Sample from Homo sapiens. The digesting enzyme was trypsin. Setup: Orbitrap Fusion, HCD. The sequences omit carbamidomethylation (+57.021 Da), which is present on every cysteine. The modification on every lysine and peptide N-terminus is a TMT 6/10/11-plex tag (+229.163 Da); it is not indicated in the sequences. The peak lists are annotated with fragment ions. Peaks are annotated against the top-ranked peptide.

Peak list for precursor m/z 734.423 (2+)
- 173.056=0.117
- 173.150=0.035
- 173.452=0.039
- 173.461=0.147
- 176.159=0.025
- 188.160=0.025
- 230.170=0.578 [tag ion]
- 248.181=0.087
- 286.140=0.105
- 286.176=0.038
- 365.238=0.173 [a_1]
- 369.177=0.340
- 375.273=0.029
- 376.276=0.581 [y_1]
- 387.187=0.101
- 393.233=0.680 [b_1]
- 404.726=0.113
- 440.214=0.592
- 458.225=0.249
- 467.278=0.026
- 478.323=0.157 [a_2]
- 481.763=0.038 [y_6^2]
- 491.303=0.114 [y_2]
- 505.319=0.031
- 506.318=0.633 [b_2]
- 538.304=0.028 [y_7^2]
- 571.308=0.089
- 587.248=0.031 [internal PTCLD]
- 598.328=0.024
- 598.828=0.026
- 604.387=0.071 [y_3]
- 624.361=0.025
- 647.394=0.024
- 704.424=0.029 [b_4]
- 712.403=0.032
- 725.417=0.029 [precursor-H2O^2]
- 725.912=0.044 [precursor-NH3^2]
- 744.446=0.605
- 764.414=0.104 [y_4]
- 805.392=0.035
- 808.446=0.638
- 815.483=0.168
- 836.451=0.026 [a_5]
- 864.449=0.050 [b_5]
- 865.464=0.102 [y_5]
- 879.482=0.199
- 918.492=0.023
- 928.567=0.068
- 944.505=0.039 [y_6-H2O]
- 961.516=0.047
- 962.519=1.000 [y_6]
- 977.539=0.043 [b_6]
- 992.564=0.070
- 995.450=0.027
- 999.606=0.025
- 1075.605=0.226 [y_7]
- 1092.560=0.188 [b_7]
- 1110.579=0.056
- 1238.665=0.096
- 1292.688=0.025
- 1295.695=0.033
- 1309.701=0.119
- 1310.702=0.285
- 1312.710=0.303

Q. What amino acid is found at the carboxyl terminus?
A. K (lysine).

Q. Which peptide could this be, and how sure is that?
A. YLPTCLDK (highly likely, 90%)

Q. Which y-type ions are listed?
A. y1, y2, y3, y4, y5, y6 and y7.